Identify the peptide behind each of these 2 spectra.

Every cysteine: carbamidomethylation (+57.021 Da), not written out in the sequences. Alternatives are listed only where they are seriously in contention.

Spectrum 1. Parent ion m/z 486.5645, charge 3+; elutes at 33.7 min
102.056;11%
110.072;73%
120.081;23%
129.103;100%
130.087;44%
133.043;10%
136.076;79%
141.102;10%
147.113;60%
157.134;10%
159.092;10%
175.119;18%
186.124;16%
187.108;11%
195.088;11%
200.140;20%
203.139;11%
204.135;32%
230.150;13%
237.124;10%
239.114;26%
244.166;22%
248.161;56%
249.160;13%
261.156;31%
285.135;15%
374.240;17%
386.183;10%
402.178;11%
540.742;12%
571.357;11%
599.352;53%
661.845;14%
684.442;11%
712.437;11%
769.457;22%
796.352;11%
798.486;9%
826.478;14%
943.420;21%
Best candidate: IYTHFTCATDTK, probability 0.90
Elemental formula: C64H96N16O21S; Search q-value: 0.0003; Order not fixed by the main ion series: I1-T3, T6-D10
Annotated peaks: 110.07: immonium H, 120.08: immonium F, 129.10: y1-H2O, 130.09: y1-NH3, 133.04: immonium C(cam), 136.08: immonium Y, 147.11: y1, 230.15: y2-H2O, 239.11: internal TH, 248.16: y2, 249.16: a2, 285.14: internal HF, 386.18: internal THF, 402.18: internal YTH, 540.74: y9++, 796.35: y7, 943.42: y8

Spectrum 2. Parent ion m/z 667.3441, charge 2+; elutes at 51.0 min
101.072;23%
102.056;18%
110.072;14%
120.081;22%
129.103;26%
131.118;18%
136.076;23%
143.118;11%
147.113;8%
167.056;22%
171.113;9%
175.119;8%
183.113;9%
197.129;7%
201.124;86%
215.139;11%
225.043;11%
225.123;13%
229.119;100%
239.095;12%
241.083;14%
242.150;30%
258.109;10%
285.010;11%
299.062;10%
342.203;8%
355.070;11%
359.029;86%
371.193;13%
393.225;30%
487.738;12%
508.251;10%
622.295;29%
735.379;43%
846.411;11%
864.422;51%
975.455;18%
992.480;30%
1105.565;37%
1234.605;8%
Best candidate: VELQELNDRFA, probability 0.99
Elemental formula: C58H92N16O20; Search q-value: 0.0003; Order not fixed by the main ion series: R9-A11
Annotated peaks: 101.07: immonium Q, 102.06: immonium E, 120.08: immonium F, 201.12: a2, 229.12: b2, 242.15: internal LQ, 258.11: internal QE, 342.20: b3, 371.19: internal ELQ, 393.23: y3, 487.74: y8-H2O++, 508.25: y4, 622.30: y5, 735.38: y6, 846.41: y7-H2O, 864.42: y7, 975.46: y8-NH3, 992.48: y8, 1105.57: y9, 1234.61: y10

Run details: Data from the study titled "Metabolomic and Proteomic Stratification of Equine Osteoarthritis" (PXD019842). The sample originates from Equus caballus. Protein digestion was performed with trypsin. The instrument was Q Exactive.